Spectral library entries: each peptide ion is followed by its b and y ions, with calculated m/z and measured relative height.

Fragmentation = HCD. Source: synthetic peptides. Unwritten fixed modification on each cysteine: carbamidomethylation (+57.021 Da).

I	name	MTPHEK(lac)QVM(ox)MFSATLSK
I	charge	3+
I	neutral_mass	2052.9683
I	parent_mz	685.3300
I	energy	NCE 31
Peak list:
147.11 32 (y1)
233.10 41 (b2)
234.14 28 (y2)
347.23 16 (y3)
398.69 22 (b6^2)
442.73 3 (y8^2)
448.28 14 (y4)
462.72 14 (b7^2)
512.25 30 (b8^2)
516.25 12 (y9^2)
519.31 10 (y5)
565.78 1 (y10^2)
585.77 27 (b9^2)
596.25 8 (b5)
606.35 100 (y6)
651.29 12 (b10^2)
753.41 43 (y7)
794.39 5 (y13^2)
796.37 31 (b6)
884.45 35 (y8)
911.45 5 (y15^2)
924.42 32 (b7)
1023.49 21 (b8)
1031.49 27 (y9)
1130.56 3 (y10)
1170.53 25 (b9)
1458.73 1 (y12)
END

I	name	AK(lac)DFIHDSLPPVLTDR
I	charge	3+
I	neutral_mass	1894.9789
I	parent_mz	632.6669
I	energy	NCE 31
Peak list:
175.12 22 (y1)
252.64 1 (y4^2)
290.15 1 (y2)
324.17 1 (b5^2)
350.70 22 (y6^2)
387.19 7 (b3)
391.19 9 (y3)
392.70 3 (b6^2)
399.23 83 (y7^2)
450.22 9 (b7^2)
493.73 12 (b8^2)
504.28 14 (y4)
534.26 4 (b4)
550.27 2 (b9^2)
598.80 1 (b10^2)
603.35 15 (y5)
625.33 4 (y11^2)
647.33 3 (b11^2)
647.34 3 (b5)
681.87 1 (y12^2)
700.40 100 (y6)
755.41 1 (y13^2)
784.40 4 (b6)
797.45 53 (y7)
803.93 1 (b14^2)
812.92 5 (y14^2)
861.44 1 (b15^2)
899.43 6 (b7)
910.54 2 (y8)
912.98 1 (y15^2)
986.46 16 (b8)
997.57 5 (y9)
1099.54 14 (b9)
1112.59 3 (y10)
1196.59 1 (b10)
1249.65 2 (y11)
1392.72 1 (b12)
END

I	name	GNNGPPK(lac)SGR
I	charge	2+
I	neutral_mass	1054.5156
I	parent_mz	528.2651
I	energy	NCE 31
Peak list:
172.07 46 (b2)
175.12 74 (y1)
232.14 18 (y2)
308.67 3 (y5^2)
319.17 49 (y3)
343.14 10 (b4)
357.20 99 (y6^2)
369.18 26 (b7^2)
385.71 14 (y7^2)
412.70 2 (b8^2)
440.19 8 (b5)
441.21 7 (b9^2)
537.24 1 (b6)
616.34 100 (y5)
713.39 70 (y6)
770.42 49 (y7)
881.41 4 (b9)
884.46 10 (y8)
END

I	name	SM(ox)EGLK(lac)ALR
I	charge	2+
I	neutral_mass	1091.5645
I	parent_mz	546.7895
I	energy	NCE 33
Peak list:
175.12 100 (y1)
235.07 13 (b2)
288.20 45 (y2)
359.24 7 (y3)
367.67 3 (b6^2)
559.36 7 (y4)
672.44 5 (y5)
729.46 21 (y6)
858.50 25 (y7)
END

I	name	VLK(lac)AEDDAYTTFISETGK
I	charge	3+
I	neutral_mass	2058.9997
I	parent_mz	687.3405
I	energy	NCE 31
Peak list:
147.11 100 (y1)
204.13 7 (y2)
213.16 2 (b2)
305.18 6 (y3)
307.18 1 (b5^2)
413.28 6 (b3)
422.21 1 (b7^2)
434.22 2 (y4)
441.73 2 (y8^2)
484.31 4 (b4)
521.26 6 (y5)
539.26 1 (b9^2)
589.78 1 (b10^2)
634.34 7 (y6)
640.31 1 (b11^2)
781.41 5 (y7)
882.46 4 (y8)
914.45 2 (b8)
983.50 1 (y9)
1178.56 1 (b10)
END

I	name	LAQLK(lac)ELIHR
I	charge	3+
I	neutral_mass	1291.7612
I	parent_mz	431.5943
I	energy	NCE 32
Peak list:
156.59 6 (y2^2)
175.12 99 (y1)
185.13 61 (b2)
213.13 5 (y3^2)
269.68 2 (y4^2)
312.18 95 (y2)
313.19 42 (b3)
313.70 1 (b5^2)
334.20 3 (y5^2)
425.26 94 (y3)
426.27 22 (b4)
434.26 43 (y6^2)
434.76 26 (b7^2)
490.80 44 (y7^2)
491.30 34 (b8^2)
538.35 42 (y4)
554.83 34 (y8^2)
590.35 70 (y9^2)
626.39 1 (b5)
667.39 100 (y5)
755.43 15 (b6)
867.50 67 (y6)
868.51 28 (b7)
980.59 35 (y7)
981.60 22 (b8)
END

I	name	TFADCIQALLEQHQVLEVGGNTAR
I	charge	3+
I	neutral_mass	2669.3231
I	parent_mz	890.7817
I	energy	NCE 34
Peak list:
175.12 61 (y1)
246.16 5 (y2)
249.12 100 (b2)
320.16 21 (b3)
435.19 15 (b4)
461.25 5 (y4)
518.27 10 (y5)
575.29 65 (y6)
640.84 22 (y12^2)
674.36 50 (y7)
704.87 5 (y13^2)
769.39 6 (y14^2)
803.40 59 (y8)
825.93 24 (y15^2)
882.47 24 (y16^2)
916.48 87 (y9)
917.99 31 (y17^2)
982.02 21 (y18^2)
1015.55 75 (y10)
1038.56 19 (y19^2)
1118.58 13 (y20^2)
1133.57 7 (b10)
1143.61 68 (y11)
1176.09 14 (y21^2)
1211.61 22 (y22^2)
1213.09 6 (b22^2)
1280.67 67 (y12)
1408.73 41 (y13)
1537.77 38 (y14)
1650.86 24 (y15)
1763.94 14 (y16)
1834.98 10 (y17)
END

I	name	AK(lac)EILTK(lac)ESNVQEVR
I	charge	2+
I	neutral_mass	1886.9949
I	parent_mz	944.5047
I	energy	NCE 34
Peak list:
175.12 22 (y1)
272.16 68 (b2)
274.19 14 (y2)
401.20 94 (b3)
403.23 11 (y3)
514.29 21 (b4)
531.29 16 (y4)
627.37 3 (b5)
630.36 7 (y5)
728.42 2 (b6)
744.40 11 (y6)
744.41 11 (y12^2)
831.43 40 (y7)
928.53 2 (b7)
960.47 52 (y8)
1057.58 2 (b8)
1160.59 53 (y9)
1261.64 100 (y10)
1357.72 6 (b11)
1374.72 78 (y11)
1487.81 27 (y12)
1616.85 25 (y13)
END

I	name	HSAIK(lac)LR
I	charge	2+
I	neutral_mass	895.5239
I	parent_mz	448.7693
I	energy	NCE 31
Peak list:
175.12 26 (y1)
225.10 50 (b2)
288.20 3 (y2)
296.14 7 (b3)
305.17 2 (b5^2)
380.24 1 (y6^2)
409.22 3 (b4)
488.32 6 (y3)
601.40 15 (y4)
609.34 2 (b5)
672.44 53 (y5)
722.42 2 (b6)
759.47 100 (y6)
END

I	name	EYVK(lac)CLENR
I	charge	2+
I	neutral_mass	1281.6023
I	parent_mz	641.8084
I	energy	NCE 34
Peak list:
175.12 71 (y1)
289.16 79 (y2)
293.11 100 (b2)
392.18 7 (b3)
418.20 64 (y3)
531.29 98 (y4)
592.30 6 (b4)
END

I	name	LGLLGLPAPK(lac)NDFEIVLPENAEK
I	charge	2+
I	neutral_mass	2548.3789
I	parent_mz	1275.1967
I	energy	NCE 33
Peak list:
147.11 7 (y1)
171.11 9 (b2)
276.16 3 (y2)
284.20 31 (b3)
347.19 5 (y3)
397.28 3 (b4)
454.30 44 (b5)
461.24 12 (y4)
567.39 8 (b6)
590.28 2 (y5)
687.33 100 (y6)
735.48 3 (b8)
800.41 30 (y7)
899.48 13 (y8)
907.96 4 (y15^2)
943.48 3 (y16^2)
1012.57 6 (y9)
1141.61 3 (y10)
1288.68 2 (y11)
1403.71 2 (y12)
1517.75 3 (y13)
1814.92 3 (y15)
END

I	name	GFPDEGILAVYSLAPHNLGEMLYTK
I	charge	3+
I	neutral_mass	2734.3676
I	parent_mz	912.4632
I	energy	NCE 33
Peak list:
147.11 22 (y1)
205.10 12 (b2)
248.16 28 (y2)
411.22 21 (y3)
524.31 8 (y4)
603.30 8 (y10^2)
651.83 31 (y11^2)
655.35 11 (y5)
687.35 6 (y12^2)
784.39 11 (y6)
787.41 5 (y14^2)
841.41 17 (y7)
868.94 9 (y15^2)
918.47 9 (y16^2)
953.99 15 (y17^2)
954.50 26 (y8)
1010.53 11 (y18^2)
1068.54 25 (y9)
1095.58 9 (y20^2)
1302.65 100 (y11)
1373.69 27 (y12)
1486.77 6 (y13)
1573.80 10 (y14)
1736.87 10 (y15)
END